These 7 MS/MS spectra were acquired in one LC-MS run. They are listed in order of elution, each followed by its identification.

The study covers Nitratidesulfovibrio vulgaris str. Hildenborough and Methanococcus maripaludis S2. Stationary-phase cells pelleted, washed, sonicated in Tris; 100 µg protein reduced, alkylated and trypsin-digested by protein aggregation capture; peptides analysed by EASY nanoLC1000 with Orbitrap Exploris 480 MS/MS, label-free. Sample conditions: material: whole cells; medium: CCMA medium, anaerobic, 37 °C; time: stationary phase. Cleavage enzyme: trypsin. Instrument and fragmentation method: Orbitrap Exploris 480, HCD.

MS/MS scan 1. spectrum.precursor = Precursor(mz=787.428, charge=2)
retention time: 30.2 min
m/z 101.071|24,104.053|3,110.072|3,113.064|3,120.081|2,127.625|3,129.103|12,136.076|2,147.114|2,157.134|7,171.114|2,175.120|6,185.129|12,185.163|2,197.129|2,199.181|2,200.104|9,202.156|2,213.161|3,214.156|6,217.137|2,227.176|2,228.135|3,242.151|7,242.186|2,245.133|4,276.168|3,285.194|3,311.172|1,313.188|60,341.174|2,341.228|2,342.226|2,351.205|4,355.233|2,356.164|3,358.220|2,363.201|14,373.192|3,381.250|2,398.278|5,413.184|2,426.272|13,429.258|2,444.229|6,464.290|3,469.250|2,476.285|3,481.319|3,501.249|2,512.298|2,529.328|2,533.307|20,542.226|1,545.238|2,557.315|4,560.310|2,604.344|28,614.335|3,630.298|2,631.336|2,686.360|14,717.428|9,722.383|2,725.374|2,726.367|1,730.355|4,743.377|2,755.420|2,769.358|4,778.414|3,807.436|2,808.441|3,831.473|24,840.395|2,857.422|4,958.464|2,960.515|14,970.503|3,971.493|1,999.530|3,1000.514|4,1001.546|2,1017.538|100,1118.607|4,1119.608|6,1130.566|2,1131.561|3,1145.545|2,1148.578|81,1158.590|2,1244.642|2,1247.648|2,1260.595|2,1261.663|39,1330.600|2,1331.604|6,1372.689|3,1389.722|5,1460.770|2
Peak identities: [(175.12, "y1 +R"), (276.17, "y2 +T"), (363.20, "y3 +S"), (476.29, "y4 +L"), (533.31, "y5 +G"), (604.34, "y6 +A"), (717.43, "y7 +I"), (831.47, "y8 +N"), (960.52, "y9 +E"), (1017.54, "y10 +G"), (1148.58, "y11 +M"), (1261.66, "y12 +L"), (631.34, "y12 2+"), (1389.72, "y13 +Q"), (1460.77, "y14 +A"), (185.13, "b2 +IA"), (313.19, "b3 +Q"), (426.27, "b4 +L"), (557.32, "b5 +M"), (614.34, "b6 +G"), (743.38, "b7 +E"), (857.42, "b8 +N"), (970.50, "b9 +I"), (999.53, "y10-H2O"), (1000.51, "y10-NH3"), (1130.57, "y11-H2O"), (1131.56, "y11-NH3"), (1244.64, "y12-NH3"), (1372.69, "y13-NH3"), (686.36, "y13-H2O 2+"), (725.37, "b7-H2O"), (840.40, "b8-NH3"), (157.13, "a2"), (285.19, "a3"), (398.28, "a4"), (778.41, "prec-H2O 2+"), (171.11, "int(GL)"), (200.10, "int(AQ)"), (214.16, "int(QL-CO)"), (217.14, "int(LM-CO)"), (228.14, "int(NI)"), (242.15, "int(QL)"), (245.13, "int(LM)"), (355.23, "int(IAGL)"), (373.19, "int(QLM)"), (444.23, "int(AQLM)"), (101.07, "Q immonium"), (104.05, "M immonium")]
Top hit: IAQLMGENIAGLSTR 99%

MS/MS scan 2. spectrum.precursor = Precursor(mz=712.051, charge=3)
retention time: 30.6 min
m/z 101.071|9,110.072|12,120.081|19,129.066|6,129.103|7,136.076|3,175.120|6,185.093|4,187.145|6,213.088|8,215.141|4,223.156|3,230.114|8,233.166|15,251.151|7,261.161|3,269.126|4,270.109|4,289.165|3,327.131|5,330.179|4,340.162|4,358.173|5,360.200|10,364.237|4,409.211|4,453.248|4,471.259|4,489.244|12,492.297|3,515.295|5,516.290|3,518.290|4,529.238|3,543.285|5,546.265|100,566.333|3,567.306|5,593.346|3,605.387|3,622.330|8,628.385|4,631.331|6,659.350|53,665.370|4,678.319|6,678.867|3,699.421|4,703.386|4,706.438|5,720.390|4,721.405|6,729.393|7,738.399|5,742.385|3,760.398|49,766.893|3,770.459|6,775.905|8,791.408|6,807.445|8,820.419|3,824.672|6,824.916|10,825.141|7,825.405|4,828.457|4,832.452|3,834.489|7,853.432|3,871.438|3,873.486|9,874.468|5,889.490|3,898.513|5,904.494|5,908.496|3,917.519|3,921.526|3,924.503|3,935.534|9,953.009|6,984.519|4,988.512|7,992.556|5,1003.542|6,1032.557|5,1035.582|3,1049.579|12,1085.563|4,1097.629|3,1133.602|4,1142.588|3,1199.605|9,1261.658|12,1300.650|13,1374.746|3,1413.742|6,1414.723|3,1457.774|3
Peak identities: [(175.12, "y1 +R"), (289.17, "y2 +N"), (360.20, "y3 +A"), (489.24, "y4 +E"), (546.27, "y5 +G"), (659.35, "y6 +L"), (330.18, "y6 2+"), (760.40, "y7 +T"), (873.49, "y8 +L"), (988.51, "y9 +D"), (1085.56, "y10 +P"), (543.29, "y10 2+"), (1142.59, "y11 +G"), (1199.61, "y12 +G"), (1300.65, "y13 +T"), (1413.74, "y14 +I"), (775.91, "y15 2+ +H"), (832.45, "y16 2+ +I"), (924.50, "y18 2+ +AL"), (953.01, "y19 2+ +G"), (1003.54, "y20 2+ +T"), (129.07, "b2 +GA"), (230.11, "b3 +T"), (358.17, "b5 +GA"), (471.26, "b6 +L"), (721.41, "b8 +IH"), (834.49, "b9 +I"), (935.53, "b10 +T"), (992.56, "b11 +G"), (1049.58, "b12 +G"), (1261.66, "b14 +PD"), (631.33, "b14 2+"), (1374.75, "b15 +L"), (738.40, "b16 2+ +T"), (529.24, "y5-NH3"), (742.39, "y7-H2O"), (766.89, "y15-H2O 2+"), (269.13, "b4-H2O"), (340.16, "b5-H2O"), (453.25, "b6-H2O"), (566.33, "b7-H2O"), (703.39, "b8-H2O"), (917.52, "b10-H2O"), (516.29, "b12-H2O 2+"), (622.33, "b14-H2O 2+"), (678.87, "b15-H2O 2+"), (1457.77, "b16-H2O"), (729.39, "b16-H2O 2+"), (101.07, "a2"), (185.09, "int(PD-CO)"), (187.15, "int(IT-CO)"), (213.09, "int(PD)"), (215.14, "int(IT)"), (223.16, "int(IH-CO)"), (251.15, "int(IH)"), (270.11, "int(GPD)"), (327.13, "int(GGPD)"), (364.24, "int(LIH)"), (110.07, "H immonium")]
Top hit: GATGALIHITGGPDLTLGEANR 99%

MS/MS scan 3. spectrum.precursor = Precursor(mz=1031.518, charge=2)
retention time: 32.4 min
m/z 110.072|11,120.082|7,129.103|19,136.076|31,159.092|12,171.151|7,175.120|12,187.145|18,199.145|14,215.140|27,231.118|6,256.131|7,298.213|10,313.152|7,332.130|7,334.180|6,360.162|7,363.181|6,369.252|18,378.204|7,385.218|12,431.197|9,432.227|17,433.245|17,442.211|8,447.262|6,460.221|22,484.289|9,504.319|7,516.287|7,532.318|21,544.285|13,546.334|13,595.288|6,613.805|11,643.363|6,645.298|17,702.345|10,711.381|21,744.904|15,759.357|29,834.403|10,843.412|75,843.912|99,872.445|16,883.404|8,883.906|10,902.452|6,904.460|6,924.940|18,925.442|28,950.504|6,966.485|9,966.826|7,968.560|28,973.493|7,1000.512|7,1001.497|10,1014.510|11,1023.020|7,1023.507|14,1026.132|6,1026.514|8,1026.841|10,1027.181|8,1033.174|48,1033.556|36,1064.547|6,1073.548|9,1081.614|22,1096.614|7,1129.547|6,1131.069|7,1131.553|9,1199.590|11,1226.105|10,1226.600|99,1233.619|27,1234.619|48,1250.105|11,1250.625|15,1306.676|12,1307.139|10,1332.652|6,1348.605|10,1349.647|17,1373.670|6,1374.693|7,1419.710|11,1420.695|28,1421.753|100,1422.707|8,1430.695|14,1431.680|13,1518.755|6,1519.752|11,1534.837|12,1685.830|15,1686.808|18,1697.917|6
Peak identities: [(175.12, "y1 +R"), (902.45, "y8"), (1233.62, "y11 +PAY"), (1518.76, "y14 +VAD"), (231.12, "b2 +VM"), (360.16, "b3 +E"), (431.20, "b4 +A"), (544.29, "b5 +L"), (1685.83, "y16-NH3"), (516.29, "a5"), (1023.02, "prec-NH3 2+"), (136.08, "Y immonium")]
Top hit: VMEALVADPAYAEDTTPLR 90%

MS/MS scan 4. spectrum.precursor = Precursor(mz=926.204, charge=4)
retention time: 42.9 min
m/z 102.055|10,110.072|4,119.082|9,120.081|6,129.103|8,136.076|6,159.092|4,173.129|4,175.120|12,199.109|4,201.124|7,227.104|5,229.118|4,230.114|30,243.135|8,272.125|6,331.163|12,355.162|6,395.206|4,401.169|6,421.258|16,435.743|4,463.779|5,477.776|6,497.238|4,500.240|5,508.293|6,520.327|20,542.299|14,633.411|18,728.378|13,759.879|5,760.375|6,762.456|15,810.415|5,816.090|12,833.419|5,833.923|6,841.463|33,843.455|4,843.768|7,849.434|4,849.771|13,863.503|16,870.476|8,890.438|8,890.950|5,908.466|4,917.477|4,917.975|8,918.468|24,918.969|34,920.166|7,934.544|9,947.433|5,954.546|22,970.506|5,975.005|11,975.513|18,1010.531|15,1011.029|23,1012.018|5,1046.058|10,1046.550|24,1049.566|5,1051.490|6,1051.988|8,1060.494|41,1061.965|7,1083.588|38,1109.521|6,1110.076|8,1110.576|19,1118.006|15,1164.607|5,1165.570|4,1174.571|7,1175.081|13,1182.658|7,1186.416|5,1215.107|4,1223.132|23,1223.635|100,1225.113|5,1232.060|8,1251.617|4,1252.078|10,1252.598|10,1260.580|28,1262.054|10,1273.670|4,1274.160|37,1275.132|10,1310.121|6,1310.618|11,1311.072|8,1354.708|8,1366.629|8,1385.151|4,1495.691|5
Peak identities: [(175.12, "y1 +R"), (421.26, "y3 +FV"), (520.33, "y4 +V"), (633.41, "y5 +I"), (762.46, "y6 +E"), (863.50, "y7 +T"), (934.54, "y8 +A"), (1049.57, "y9 +D"), (1164.61, "y10 +D"), (1495.69, "y13 +ESD"), (947.43, "y16 2+ +NHF"), (1060.49, "y18 2+ +PE"), (1118.01, "y19 2+ +D"), (1232.06, "y21 2+ +DI"), (1260.58, "y22 2+ +G"), (201.12, "b2 +SL"), (395.21, "b4 +GH"), (508.29, "b5 +L"), (728.38, "b7 +GY"), (841.46, "b8 +L"), (954.55, "b9 +L"), (477.78, "b9 2+"), (1083.59, "b10 +E"), (542.30, "b10 2+"), (1182.66, "b11 +V"), (1354.71, "b13 +GD"), (1051.49, "y18-H2O 2+"), (173.13, "a2"), (272.13, "int(VGD)"), (401.17, "int(EVGD)"), (102.06, "E immonium"), (110.07, "H immonium"), (120.08, "F immonium"), (136.08, "Y immonium"), (1051.99, "y18-H2O 2+ isotope")]
Top hit: SLGHLGYLLEVGDIDPENHFESDDDATEIVFVR 99%

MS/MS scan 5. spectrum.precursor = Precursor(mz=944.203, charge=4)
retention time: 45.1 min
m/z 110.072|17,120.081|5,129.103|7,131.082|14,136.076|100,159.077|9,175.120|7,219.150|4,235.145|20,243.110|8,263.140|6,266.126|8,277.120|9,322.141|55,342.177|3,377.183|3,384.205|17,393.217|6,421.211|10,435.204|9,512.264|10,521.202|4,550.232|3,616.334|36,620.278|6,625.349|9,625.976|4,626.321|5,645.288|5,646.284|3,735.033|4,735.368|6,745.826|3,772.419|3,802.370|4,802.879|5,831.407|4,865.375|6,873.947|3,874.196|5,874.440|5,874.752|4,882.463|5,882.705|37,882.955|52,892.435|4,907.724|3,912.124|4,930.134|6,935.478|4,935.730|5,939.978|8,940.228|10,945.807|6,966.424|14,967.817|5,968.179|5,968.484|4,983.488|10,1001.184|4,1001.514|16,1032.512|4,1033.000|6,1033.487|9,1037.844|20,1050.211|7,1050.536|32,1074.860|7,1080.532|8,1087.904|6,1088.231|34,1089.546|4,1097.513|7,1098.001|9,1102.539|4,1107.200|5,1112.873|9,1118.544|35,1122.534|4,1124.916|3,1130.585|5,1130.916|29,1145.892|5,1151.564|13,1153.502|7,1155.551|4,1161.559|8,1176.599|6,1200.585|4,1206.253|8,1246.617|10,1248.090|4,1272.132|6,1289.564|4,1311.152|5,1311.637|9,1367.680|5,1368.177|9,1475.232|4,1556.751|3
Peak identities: [(175.12, "y1 +R"), (435.20, "y3 +ME"), (550.23, "y4 +D"), (865.38, "y7 +SVE"), (966.42, "y8 +T"), (1289.56, "y10 +HW"), (645.29, "y10 2+"), (745.83, "y12 2+ +NS"), (802.37, "y13 2+ +L"), (1033.00, "y18 2+"), (1097.51, "y19 2+ +E"), (1161.56, "y20 2+ +K"), (1246.62, "y22 2+ +GI"), (831.41, "y22 3+"), (1311.15, "y23 2+ +E"), (1367.68, "y24 2+ +L"), (912.12, "y24 3+"), (983.49, "y26 3+ +DV"), (1037.84, "y27 3+ +Y"), (1080.53, "y28 3+ +Q"), (1118.54, "y29 3+ +N"), (1151.56, "y30 3+ +V"), (159.08, "b2 +SA"), (322.14, "b3 +Y"), (421.21, "b4 +V"), (1311.64, "b24 2+"), (1032.51, "b28 3+"), (1200.59, "b32 3+"), (646.28, "b6-NH3"), (131.08, "a2"), (393.22, "a4"), (235.15, "int(YV-CO)"), (243.11, "int(NQ)"), (263.14, "int(YV)"), (342.18, "int(VNQ)"), (377.18, "int(YVN)"), (521.20, "int(NQYD)"), (110.07, "H immonium"), (120.08, "F immonium"), (136.08, "Y immonium"), (1368.18, "y24 2+ isotope")]
Top hit: SAYVNQYDVLEGIKEGGTFVLNSHWTSVEDMER 99%

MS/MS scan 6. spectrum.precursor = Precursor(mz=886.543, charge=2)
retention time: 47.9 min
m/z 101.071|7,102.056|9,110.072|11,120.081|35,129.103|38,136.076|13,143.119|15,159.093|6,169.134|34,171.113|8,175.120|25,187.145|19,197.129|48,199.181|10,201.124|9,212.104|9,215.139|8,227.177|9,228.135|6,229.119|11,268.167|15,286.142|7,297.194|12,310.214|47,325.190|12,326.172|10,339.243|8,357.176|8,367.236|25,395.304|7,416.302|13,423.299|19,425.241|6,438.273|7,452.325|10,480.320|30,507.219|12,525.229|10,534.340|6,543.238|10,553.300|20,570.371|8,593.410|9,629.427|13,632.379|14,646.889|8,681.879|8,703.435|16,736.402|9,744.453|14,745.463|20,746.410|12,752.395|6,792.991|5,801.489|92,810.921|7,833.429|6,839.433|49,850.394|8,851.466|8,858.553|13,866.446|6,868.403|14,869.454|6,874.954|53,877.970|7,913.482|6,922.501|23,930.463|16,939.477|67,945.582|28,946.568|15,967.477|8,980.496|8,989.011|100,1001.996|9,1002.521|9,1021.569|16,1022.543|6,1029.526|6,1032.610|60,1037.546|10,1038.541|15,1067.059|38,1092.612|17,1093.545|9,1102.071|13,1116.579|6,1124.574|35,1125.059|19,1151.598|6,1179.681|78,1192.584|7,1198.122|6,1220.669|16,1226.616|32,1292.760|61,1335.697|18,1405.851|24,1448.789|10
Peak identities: [(175.12, "y1 +R"), (416.30, "y3 +KL"), (632.38, "y5 +TD"), (745.46, "y6 +I"), (858.55, "y7 +L"), (945.58, "y8 +S"), (1032.61, "y9 +S"), (1179.68, "y10 +F"), (1292.76, "y11 +L"), (646.89, "y11 2+"), (1405.85, "y12 +I"), (703.44, "y12 2+"), (801.49, "y14 2+ +PV"), (171.11, "b2 +GI"), (268.17, "b3 +P"), (367.24, "b4 +V"), (480.32, "b5 +I"), (593.41, "b6 +L"), (744.45, "y13-NH3 2+"), (792.99, "y14-NH3 2+"), (143.12, "a2"), (339.24, "a4"), (452.33, "a5"), (310.21, "int(IPV)"), (423.30, "int(IPVI)"), (570.37, "int(PVILF)"), (120.08, "F immonium")]
Top hit: GIPVILFSSLITDKLR 99%

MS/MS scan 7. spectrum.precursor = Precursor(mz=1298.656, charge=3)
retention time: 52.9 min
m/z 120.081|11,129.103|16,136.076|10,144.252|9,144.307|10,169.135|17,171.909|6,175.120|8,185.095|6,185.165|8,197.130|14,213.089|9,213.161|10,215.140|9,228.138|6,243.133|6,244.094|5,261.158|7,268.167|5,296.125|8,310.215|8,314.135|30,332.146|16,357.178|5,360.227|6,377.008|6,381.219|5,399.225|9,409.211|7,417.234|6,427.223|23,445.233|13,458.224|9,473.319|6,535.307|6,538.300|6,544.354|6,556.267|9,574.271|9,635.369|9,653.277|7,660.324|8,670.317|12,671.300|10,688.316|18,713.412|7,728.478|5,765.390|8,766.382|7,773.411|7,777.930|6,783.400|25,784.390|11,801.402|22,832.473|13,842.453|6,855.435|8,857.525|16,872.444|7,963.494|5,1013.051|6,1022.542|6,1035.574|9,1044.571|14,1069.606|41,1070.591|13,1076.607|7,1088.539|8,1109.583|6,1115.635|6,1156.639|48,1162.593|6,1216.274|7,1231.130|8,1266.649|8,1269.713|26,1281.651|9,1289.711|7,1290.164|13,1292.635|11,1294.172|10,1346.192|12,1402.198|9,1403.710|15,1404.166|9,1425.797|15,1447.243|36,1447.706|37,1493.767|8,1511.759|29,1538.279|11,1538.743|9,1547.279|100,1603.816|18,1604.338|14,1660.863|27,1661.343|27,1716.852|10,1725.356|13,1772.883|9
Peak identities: [(473.32, "y4"), (544.35, "y5 +A"), (728.48, "y7 +LA"), (857.53, "y8 +E"), (1069.61, "y10 +PD"), (535.31, "y10 2+"), (1156.64, "y11 +S"), (1269.71, "y12 +L"), (635.37, "y12 2+"), (1425.80, "y14 +GV"), (713.41, "y14 2+"), (777.93, "y15 2+ +E"), (842.45, "y16 2+ +E"), (1044.57, "y19 2+ +KYL"), (1346.19, "y24 2+"), (1403.71, "y25 2+ +D"), (1447.24, "y26 2+ +S"), (1511.76, "y27 2+ +E"), (1547.28, "y28 2+ +A"), (1603.82, "y29 2+ +I"), (1660.86, "y30 2+ +N"), (1725.36, "y31 2+ +E"), (332.15, "b3 +ETT"), (445.23, "b4 +I"), (574.27, "b5 +E"), (688.32, "b6 +N"), (801.40, "b7 +I"), (872.44, "b8 +A"), (129.10, "y1-H2O"), (1035.57, "y19-H2O 2+"), (1538.28, "y28-H2O 2+"), (1538.74, "y28-NH3 2+"), (1716.85, "y31-NH3 2+"), (1772.88, "y32-H2O 2+"), (213.09, "b2-H2O"), (314.14, "b3-H2O"), (427.22, "b4-H2O"), (556.27, "b5-H2O"), (670.32, "b6-H2O"), (671.30, "b6-NH3"), (783.40, "b7-H2O"), (1404.17, "b25-H2O 2+"), (417.23, "a4"), (660.32, "a6"), (773.41, "a7"), (1292.64, "prec-H2O 3+"), (185.10, "int(SP)"), (185.17, "int(VL-CO)"), (197.13, "int(TI-H2O)"), (213.16, "int(VL)"), (215.14, "int(TI)"), (243.13, "int(IE)"), (244.09, "int(EN)"), (357.18, "int(IEN)"), (399.23, "int(EGVL)"), (458.22, "int(TIEN)"), (136.08, "Y immonium")]
Top hit: ETTIENIAESDETLMEKYLEEGVLSPDELAAGLRK 99%